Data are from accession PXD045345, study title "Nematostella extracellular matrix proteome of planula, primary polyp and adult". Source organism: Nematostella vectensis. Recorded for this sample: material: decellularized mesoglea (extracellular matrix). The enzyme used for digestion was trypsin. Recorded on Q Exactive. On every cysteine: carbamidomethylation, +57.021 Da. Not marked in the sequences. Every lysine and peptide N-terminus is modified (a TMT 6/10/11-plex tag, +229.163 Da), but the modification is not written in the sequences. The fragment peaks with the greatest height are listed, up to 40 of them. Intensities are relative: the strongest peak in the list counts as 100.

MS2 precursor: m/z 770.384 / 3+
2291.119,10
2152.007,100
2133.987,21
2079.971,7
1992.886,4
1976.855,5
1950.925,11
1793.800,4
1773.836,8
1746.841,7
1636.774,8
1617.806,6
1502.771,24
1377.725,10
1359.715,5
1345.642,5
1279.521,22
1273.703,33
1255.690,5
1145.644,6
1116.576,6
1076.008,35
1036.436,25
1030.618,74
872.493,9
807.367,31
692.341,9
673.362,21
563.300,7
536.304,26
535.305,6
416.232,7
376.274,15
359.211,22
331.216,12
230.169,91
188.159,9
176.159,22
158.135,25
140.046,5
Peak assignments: 230.169 cleaved tag, 1030.618 y4, 1273.703 y6, 807.367 b5, 536.304 y2, 1036.436 b7, 1502.771 y8, 359.211 b1, 1279.521 b9, 673.362 y3, 376.274 y1, 331.216 a1, 1950.925 y12, 692.341 b4, 1773.836 b11, 1636.774 b10, 563.300 b3, 1746.841 y10, 416.232 b2, 1617.806 y9, 1145.644 y5, 535.305 a3, 1255.690 y6-H2O
Proposed peptides:
* EGFEDNDQDKHCK (prob. 0.99)
PTMs: only the fixed ones
Intensity explained: 63%
Cleavages seen: 11 of 12
Organism: Nematostella vectensis
Residues whose order the peaks leave open: N6-D7